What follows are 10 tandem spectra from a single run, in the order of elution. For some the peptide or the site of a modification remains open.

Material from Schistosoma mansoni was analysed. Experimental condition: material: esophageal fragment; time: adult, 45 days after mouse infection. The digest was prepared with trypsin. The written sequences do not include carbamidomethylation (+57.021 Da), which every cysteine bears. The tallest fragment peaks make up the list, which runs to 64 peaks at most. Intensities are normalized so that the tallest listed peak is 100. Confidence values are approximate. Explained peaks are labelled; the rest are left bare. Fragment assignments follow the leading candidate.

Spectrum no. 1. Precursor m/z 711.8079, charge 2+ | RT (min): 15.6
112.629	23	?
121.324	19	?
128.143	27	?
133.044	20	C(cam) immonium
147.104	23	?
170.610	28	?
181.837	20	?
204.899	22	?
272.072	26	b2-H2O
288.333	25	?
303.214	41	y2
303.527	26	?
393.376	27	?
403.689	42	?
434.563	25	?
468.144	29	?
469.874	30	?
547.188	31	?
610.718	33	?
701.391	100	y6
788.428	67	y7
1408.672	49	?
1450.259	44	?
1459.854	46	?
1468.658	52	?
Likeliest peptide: ECGCQSPSVDRK (90%)

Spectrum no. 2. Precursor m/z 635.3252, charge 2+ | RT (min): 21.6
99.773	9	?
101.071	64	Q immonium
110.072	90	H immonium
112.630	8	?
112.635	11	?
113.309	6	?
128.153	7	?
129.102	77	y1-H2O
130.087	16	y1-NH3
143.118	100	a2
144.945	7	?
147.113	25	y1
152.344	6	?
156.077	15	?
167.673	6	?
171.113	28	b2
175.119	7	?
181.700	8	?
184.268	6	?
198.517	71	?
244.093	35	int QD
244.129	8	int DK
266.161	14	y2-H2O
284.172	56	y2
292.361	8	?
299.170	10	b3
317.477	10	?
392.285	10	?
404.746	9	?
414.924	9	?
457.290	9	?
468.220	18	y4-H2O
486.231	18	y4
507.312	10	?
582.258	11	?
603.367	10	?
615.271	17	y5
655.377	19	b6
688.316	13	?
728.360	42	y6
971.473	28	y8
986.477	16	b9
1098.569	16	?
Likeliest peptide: GLQDKIESDHK (99%)

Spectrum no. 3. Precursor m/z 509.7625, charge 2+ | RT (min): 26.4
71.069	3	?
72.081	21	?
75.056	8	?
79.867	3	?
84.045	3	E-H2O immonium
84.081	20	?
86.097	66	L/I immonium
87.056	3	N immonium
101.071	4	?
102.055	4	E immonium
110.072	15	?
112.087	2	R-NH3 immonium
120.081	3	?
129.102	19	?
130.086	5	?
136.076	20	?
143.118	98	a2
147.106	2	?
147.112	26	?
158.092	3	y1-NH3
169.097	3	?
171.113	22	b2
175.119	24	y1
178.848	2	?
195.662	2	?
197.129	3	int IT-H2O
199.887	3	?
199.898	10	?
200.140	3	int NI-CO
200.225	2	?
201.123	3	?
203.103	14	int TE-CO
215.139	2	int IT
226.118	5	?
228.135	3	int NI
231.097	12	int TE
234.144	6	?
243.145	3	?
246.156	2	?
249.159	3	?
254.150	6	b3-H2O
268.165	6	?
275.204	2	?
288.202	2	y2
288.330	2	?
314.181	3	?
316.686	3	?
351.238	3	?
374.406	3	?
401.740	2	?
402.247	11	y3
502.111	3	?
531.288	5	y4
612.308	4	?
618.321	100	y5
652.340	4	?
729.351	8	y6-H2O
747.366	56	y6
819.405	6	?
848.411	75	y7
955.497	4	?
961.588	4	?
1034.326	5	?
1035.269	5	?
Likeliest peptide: GITESENIR (99%)

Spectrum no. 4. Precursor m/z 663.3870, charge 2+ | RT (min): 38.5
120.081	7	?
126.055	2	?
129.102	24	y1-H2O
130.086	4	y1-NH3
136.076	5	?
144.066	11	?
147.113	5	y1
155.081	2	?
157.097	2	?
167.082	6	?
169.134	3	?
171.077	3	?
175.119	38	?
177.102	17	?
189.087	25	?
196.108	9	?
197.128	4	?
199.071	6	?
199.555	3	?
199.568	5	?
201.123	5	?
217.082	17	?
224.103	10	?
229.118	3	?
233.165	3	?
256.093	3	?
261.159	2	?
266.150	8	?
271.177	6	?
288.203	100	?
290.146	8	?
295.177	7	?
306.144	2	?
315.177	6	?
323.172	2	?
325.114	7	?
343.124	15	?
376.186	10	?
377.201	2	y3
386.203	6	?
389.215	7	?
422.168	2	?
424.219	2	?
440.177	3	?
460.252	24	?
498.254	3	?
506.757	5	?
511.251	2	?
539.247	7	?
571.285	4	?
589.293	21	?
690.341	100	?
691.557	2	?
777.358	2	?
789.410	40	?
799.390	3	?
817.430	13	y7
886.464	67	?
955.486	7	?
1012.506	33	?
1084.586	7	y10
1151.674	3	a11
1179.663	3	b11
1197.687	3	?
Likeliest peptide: KIGPLPETITEK (90%)

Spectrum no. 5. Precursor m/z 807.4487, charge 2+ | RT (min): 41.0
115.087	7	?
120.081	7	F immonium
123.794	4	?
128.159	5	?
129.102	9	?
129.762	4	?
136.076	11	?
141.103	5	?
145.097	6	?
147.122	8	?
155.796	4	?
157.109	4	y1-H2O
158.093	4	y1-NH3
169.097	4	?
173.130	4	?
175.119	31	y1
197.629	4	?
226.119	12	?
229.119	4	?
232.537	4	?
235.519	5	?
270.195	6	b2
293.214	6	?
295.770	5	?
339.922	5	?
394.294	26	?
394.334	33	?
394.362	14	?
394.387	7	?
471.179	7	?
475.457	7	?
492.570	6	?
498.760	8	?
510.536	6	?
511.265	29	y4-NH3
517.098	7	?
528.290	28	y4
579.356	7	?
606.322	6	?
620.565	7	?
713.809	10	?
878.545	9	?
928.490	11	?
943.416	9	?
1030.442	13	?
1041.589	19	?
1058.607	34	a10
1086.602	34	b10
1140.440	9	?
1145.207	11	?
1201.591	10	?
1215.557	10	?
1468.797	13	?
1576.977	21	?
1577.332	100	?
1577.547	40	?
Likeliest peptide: RINTFGANVIPQQR (60%)

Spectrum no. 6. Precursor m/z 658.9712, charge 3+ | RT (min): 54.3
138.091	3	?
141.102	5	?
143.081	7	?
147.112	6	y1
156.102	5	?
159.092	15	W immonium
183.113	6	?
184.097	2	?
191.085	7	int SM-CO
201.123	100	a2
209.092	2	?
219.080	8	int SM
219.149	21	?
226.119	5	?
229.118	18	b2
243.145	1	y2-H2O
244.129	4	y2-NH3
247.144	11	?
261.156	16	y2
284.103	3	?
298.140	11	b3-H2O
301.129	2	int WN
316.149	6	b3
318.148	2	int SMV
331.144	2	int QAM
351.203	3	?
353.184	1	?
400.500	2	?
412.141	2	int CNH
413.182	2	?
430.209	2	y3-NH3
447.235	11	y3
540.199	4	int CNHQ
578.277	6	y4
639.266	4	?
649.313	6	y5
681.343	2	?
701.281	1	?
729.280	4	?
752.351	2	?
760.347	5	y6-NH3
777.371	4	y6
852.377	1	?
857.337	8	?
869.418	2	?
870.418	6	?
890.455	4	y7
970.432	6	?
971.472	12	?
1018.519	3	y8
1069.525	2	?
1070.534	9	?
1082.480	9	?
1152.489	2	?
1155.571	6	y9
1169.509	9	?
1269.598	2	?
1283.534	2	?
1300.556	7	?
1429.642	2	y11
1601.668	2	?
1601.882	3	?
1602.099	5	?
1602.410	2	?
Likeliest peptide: DLSMVCNHQIQAMWNK (99%)

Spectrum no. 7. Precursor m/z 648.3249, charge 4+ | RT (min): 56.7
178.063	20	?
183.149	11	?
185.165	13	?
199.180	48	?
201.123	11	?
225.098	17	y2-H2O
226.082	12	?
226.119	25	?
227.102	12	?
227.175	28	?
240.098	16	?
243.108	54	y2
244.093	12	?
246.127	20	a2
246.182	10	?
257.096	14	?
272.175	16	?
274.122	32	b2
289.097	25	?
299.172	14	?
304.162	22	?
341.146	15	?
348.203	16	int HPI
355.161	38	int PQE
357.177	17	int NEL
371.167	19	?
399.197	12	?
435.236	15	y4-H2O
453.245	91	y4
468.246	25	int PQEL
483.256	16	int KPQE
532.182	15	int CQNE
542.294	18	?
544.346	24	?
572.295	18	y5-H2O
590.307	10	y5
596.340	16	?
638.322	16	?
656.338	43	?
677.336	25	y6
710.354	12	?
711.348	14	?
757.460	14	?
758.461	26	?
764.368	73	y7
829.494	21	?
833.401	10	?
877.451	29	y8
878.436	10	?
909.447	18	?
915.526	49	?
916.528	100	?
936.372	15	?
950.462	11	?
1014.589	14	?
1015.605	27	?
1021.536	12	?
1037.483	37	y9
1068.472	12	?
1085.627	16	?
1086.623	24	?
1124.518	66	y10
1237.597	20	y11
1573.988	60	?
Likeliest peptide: ICQNELKPQELLSCLSSHPIHS (90%)

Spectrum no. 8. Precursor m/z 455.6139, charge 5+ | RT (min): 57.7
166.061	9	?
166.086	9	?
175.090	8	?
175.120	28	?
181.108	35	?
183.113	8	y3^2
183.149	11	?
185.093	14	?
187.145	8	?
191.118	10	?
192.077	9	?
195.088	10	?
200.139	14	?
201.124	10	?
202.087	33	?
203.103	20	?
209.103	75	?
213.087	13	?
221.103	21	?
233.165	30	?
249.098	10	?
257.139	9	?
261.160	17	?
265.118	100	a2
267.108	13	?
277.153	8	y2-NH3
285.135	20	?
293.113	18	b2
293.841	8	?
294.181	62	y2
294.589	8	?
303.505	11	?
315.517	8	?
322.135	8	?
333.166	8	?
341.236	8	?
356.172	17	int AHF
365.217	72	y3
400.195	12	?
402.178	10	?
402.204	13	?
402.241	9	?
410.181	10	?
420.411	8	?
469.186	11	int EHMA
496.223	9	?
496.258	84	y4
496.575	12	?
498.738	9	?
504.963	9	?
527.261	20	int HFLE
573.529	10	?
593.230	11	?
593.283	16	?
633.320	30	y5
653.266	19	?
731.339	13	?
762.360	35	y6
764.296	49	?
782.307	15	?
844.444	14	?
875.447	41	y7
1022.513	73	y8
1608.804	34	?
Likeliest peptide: YETEHNNGVAHFLEHMAFK (90%)

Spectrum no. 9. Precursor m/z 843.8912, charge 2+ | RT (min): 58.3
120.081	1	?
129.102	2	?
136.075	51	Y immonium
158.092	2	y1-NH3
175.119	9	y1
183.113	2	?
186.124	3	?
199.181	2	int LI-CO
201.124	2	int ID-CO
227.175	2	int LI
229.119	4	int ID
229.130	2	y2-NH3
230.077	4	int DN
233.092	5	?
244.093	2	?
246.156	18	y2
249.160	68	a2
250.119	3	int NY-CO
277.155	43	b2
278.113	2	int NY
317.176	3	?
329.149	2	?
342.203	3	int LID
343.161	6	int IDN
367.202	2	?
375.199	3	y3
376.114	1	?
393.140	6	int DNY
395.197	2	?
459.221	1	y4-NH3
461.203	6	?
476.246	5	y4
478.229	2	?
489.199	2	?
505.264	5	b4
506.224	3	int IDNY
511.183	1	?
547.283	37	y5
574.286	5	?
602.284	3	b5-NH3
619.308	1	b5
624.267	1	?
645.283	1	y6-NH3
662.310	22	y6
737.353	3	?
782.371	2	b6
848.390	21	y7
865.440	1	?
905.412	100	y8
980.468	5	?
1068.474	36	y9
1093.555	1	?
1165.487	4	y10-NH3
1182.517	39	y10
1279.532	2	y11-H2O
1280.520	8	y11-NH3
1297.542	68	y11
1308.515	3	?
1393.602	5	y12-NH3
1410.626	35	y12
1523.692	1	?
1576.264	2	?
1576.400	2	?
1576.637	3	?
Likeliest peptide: YLIDNYGWDATEAR (99%)

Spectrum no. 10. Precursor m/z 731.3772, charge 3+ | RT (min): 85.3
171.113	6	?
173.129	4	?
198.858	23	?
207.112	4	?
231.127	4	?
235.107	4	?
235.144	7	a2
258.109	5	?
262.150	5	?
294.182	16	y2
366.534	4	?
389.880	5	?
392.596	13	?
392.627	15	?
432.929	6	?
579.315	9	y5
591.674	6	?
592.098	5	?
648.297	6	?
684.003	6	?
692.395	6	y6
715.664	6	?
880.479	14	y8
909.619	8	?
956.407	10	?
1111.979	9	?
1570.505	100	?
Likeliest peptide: YVEESFVPTFISTIGIDFK (60%)